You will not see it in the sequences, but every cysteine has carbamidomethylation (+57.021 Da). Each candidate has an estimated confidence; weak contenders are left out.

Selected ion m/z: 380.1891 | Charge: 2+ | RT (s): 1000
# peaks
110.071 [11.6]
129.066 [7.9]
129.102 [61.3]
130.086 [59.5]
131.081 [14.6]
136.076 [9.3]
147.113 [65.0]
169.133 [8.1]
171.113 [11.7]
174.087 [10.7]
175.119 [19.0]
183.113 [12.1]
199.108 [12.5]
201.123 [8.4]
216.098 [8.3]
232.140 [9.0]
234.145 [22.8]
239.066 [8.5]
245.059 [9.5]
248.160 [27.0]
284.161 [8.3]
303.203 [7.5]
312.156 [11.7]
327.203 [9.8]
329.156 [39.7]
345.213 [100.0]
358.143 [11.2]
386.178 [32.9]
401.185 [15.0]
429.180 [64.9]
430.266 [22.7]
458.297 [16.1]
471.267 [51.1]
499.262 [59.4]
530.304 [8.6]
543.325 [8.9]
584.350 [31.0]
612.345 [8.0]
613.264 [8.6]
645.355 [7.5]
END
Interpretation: M[Oxidation]D[Dehydrated]LAPSK (confidence 90%)
Modifications: oxidation on M1 and dehydration on D2 | Precursor mass error: +0.5 ppm | Explained intensity: 35% | Bonds covered: 5 of 6 | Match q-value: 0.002 | Precursor neutral mass: 758.364 Da | Residues the ladder does not order: M1-D2
Peak labels: 147.113 [y1], 234.145 [y2], 245.059 [b2], 358.143 [b3], 429.180 [b4], 613.264 [b6], 129.102 [y1-H2O], 130.086 [y1-NH3], 401.185 [a4]

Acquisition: The sample was sourced from Homo sapiens. Conditions of this sample: strain: HEK293T; material: cells; genotype: control vector; treatment: control (empty vector); extract: anti-Flag immunoprecipitation. Proteolytic enzyme: trypsin. How were the spectra acquired? On Orbitrap Fusion Lumos, using HCD.